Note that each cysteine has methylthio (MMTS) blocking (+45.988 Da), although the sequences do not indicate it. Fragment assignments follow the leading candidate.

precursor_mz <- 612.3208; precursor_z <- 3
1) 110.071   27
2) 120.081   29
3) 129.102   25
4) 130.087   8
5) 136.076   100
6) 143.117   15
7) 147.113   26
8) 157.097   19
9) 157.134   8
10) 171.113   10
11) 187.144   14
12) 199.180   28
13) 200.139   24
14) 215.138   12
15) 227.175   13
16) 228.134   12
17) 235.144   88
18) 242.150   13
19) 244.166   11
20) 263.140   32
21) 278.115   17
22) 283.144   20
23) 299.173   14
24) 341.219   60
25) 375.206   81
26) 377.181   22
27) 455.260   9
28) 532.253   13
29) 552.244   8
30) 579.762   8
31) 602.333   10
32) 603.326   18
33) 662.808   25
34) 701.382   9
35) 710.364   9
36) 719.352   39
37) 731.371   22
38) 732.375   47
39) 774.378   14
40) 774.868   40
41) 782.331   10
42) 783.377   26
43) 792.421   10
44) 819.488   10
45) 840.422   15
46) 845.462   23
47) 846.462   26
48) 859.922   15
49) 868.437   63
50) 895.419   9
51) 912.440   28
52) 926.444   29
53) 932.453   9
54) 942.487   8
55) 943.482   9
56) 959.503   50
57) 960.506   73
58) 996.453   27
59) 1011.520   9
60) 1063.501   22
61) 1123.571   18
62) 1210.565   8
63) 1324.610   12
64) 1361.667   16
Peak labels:
y1	147.113
y3	375.206
y8	926.444
y9	1063.501
y9(2+)	532.253
y11	1324.610
y11(2+)	662.808
y12(2+)	719.352
y13(2+)	783.377
y15(2+)	868.437
b2	157.097
y1-NH3	130.087
y13-H2O(2+)	774.378
y13-NH3(2+)	774.868
y15-NH3(2+)	859.922
a2	129.102
int. GLQ	299.173
immonium H	110.071
immonium F	120.081
Candidate peptides:
1. VGLQINFHGDELHPMK (good)
Modifications: none | Theoretical neutral mass: 1833.9196 Da | Mass error: +11.4 ppm | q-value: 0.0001 | Observed mass: 1833.941 Da | Residues the ladder does not order: N6-F7, G9-H13, P14-M15

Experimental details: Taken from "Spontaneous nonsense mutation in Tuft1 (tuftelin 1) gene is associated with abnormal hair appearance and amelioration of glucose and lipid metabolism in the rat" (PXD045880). Organism: Rattus norvegicus. Sample details: strain: BXH6 recombinant inbred; material: liver; genotype: Tuft1 nonsense mutant. Digestion enzyme: trypsin. The instrument was Orbitrap Exploris 480, and the fragmentation method was HCD.